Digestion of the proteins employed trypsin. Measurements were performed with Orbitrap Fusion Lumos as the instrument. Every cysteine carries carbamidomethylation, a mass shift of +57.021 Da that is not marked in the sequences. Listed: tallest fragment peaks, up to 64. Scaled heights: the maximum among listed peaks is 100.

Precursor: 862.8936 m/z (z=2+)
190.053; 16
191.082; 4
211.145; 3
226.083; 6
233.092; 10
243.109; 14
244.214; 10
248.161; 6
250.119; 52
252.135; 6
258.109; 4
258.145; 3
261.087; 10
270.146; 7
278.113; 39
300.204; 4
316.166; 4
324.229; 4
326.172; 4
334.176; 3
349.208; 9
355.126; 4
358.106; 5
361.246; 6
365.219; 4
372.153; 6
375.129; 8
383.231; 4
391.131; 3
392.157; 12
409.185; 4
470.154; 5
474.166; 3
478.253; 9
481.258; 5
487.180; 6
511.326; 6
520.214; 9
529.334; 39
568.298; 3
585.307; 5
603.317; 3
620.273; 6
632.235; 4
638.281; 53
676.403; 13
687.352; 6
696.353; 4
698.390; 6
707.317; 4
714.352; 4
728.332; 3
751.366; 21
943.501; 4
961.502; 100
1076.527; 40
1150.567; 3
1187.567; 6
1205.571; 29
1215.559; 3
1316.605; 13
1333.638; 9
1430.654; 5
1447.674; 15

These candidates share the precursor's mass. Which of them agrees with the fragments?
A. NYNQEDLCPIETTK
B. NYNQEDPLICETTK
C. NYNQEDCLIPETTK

Chosen: B (NYNQEDPLICETTK). Counting the matched b and y ions gives 12 for A, 14 for B and 12 for C.

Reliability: 0.99
Marked peaks: 211.145 internal PL, 243.109 internal NQ, 248.161 y2, 250.119 a2, 258.109 internal QE, 261.087 b2-NH3, 278.113 b2, 324.229 internal PLI, 326.172 internal DPL, 349.208 y3, 372.153 internal NQE, 375.129 b3-NH3, 391.131 internal CET, 392.157 b3, 478.253 y4, 481.258 y8²⁺, 487.180 internal NQED, 520.214 b4, 620.273 y5-H2O, 632.235 b5-NH3, 638.281 y5, 714.352 internal PLICET, 751.366 y6, 961.502 y8, 1076.527 y9, 1187.567 y10-H2O, 1205.571 y10, 1316.605 y11-NH3, 1333.638 y11, 1430.654 y12-NH3, 1447.674 y12